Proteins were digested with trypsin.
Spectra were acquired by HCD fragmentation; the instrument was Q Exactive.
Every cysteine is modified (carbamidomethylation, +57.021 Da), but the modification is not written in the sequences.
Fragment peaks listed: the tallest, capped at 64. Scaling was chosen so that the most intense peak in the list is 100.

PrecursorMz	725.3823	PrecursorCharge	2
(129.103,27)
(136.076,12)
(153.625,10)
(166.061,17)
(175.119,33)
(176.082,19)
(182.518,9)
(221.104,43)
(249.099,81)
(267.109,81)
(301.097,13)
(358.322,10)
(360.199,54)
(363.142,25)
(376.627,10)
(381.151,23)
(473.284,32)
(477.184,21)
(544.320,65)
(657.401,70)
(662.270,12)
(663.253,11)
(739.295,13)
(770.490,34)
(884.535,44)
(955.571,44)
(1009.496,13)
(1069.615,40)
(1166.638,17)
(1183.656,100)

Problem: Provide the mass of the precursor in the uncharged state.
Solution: Result 1448.750 Da; calc: (m/z − 1.00728) × 2.

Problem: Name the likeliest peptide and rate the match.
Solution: EHNNANILAIGQR
How sure: 99%
Could also be: n/a

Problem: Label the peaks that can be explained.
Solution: y1+ = 175.12, b2-H2O+ = 249.10, b2+ = 267.11, y3+ = 360.20, b3-H2O+ = 363.14, b3+ = 381.15, y4+ = 473.28, b4-H2O+ = 477.18, y5+ = 544.32, y6+ = 657.40, b6-H2O+ = 662.27, b6-NH3+ = 663.25, y7+ = 770.49, y8+ = 884.54, y9+ = 955.57, y10+ = 1069.62, y11-NH3+ = 1166.64, y11+ = 1183.66

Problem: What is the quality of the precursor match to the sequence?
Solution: Theoretical m/z = 725.3815, thus error = +1.1 ppm.

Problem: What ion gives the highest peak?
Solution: The signal at m/z 1183.656 is annotated y11+: the last 11 residues (NNANILAIGQR), charge 1+.

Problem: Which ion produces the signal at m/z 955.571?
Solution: mz=955.571; ion=y9+; description=the last 9 residues (ANILAIGQR), charge 1+